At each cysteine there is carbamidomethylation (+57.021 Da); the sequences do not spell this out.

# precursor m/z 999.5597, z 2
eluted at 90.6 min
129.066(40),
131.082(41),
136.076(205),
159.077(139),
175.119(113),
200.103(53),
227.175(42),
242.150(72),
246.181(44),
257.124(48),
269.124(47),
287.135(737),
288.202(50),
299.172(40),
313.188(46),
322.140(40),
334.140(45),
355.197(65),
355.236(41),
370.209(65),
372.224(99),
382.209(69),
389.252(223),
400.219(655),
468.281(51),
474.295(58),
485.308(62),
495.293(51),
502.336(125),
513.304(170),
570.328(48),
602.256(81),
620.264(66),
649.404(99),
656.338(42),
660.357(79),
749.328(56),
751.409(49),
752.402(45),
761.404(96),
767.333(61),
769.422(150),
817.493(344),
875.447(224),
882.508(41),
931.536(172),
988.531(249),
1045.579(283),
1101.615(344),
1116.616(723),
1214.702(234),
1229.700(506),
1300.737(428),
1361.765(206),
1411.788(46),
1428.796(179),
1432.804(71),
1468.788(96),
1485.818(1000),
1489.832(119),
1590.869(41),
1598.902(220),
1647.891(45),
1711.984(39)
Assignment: SAQLIGQAIANNPAFITLR (very high)
Modifications: none; Formula: C89H148N26O26; Mass error: -0.5 ppm; Matched intensity: 73%; Backbone bonds with an ion: 16 of 18; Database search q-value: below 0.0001; Measured neutral mass: 1997.105 Da; Order not fixed by the main ion series: S1-A2, P13-A14
What each peak is:
a2 131.082
b2 159.077
y1 175.119
internal-AQ 200.103
internal-LI 227.175
internal-QL 242.150
internal-GQA 257.124
b3-H2O 269.124
b3 287.135
y2 288.202
internal-IGQ 299.172
internal-AQL 313.188
internal-QLI 355.236
internal-IGQA 370.209
y3-NH3 372.224
b4-H2O 382.209
y3 389.252
b4 400.219
y4-NH3 485.308
b5-H2O 495.293
y4 502.336
b5 513.304
b6 570.328
y5 649.404
b8-H2O 751.409
b8 769.422
y7 817.493
b9 882.508
y8 931.536
y9 1045.579
y10 1116.616
y11 1229.700
y12 1300.737
y13 1428.796
y14-NH3 1468.788
y14 1485.818
y15 1598.902
y16 1711.984

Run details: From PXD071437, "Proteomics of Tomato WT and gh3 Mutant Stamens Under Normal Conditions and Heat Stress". Sample species: Solanum lycopersicum. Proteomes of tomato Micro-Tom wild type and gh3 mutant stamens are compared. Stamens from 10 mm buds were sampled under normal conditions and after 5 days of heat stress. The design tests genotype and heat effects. Recorded for this sample: strain: Micro-Tom; material: stamens from 10 mm floral buds. Digestion enzyme: trypsin. Instrument used: Q Exactive.